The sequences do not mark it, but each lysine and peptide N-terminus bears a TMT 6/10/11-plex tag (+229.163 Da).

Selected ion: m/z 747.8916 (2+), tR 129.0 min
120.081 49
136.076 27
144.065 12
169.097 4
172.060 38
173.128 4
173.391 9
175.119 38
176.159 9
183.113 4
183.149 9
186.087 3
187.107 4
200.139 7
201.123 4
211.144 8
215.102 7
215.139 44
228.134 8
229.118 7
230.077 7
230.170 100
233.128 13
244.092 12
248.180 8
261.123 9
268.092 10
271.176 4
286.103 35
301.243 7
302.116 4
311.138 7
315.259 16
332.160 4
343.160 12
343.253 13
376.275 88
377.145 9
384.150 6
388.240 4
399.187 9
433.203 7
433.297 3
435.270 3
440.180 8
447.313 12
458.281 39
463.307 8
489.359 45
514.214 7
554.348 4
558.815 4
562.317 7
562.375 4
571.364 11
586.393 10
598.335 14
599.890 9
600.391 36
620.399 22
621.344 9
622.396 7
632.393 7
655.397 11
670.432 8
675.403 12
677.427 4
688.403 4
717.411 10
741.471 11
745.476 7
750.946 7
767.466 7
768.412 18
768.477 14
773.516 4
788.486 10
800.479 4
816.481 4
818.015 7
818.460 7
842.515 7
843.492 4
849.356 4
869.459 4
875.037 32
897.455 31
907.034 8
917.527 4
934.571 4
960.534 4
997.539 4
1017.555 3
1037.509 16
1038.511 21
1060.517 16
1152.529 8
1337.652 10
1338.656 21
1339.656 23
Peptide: LDYFEYFIR
P(correct): 0.99
Modified residues: only the fixed ones
Error: -4.8 ppm
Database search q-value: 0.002
Stretches of unproven order: F7-I8
Ion assignments: imm F 120.08, imm Y 136.08, y1 175.12, tag ion 230.17, y2-NH3 271.18, a1 315.26, b1 343.25, y3 435.27, internal YFE 440.18, b2 458.28, y4 598.34, b3 621.34, b4 768.41, a5 869.46, b5 897.46, y7 1037.51, y7 iso1 1038.51, b6 1060.52, y8 1152.53

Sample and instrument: The sample analysed here came from Drosophila melanogaster. Sample details: run type: fraction series; strain: w1118; material: thorax (skeletal muscle), male; mixed conditions: age 1 week and 8 weeks; fraction: 9. Digestion of the proteins employed trypsin. Setup: Orbitrap Fusion, HCD.